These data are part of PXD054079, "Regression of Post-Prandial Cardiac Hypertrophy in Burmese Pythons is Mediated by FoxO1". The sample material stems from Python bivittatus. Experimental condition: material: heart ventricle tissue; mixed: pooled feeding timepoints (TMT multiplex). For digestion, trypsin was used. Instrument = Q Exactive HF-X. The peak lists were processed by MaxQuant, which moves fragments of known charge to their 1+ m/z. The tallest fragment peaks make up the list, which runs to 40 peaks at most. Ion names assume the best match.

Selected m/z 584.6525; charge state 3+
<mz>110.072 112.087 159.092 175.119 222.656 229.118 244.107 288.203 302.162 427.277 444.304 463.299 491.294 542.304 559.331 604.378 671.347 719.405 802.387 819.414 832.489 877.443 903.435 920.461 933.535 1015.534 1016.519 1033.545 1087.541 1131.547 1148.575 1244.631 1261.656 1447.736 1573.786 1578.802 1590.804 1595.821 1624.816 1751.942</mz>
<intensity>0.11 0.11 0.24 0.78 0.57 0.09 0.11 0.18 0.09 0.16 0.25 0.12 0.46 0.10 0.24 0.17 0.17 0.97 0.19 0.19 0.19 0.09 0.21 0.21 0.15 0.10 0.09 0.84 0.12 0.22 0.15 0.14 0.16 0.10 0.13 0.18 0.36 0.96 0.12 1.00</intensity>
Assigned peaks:
* 112.087 = immonium R-NH3
* 159.092 = immonium W
* 175.119 = y1+
* 222.656 = y3++
* 229.118 = int. ID
* 427.277 = y3-NH3+
* 444.304 = y3+
* 463.299 = a1+
* 491.294 = b1+
* 542.304 = y4-NH3+
* 559.331 = y4+
* 604.378 = b2+
* 671.347 = y5-NH3+
* 719.405 = b3+
* 802.387 = y6-NH3+
* 819.414 = y6+
* 832.489 = b4+
* 903.435 = y7-NH3+
* 920.461 = y7+
* 933.535 = b5+
* 1015.534 = y8-H2O+
* 1016.519 = y8-NH3+
* 1033.545 = y8+
* 1131.547 = y9-NH3+
* 1148.575 = y9+
* 1244.631 = y10-NH3+
* 1261.656 = y10+
* 1751.942 = prec+
Candidate sequences: {"[TMTpro]-WIDLTMEDIRR": "firm"}
Elemental formula: C71[13C]7H127N19[15N]2O22S | Calculated mass: 1750.9361 Da | Intensity explained: 76% | Bond coverage: 8 of 10 | Protein: Phosphatidylinositol transfer protein beta isoform (LOC103050265, A0A9F3QVG6) | Protein's organism: Python bivittatus | Precursor neutral mass: 1750.936 Da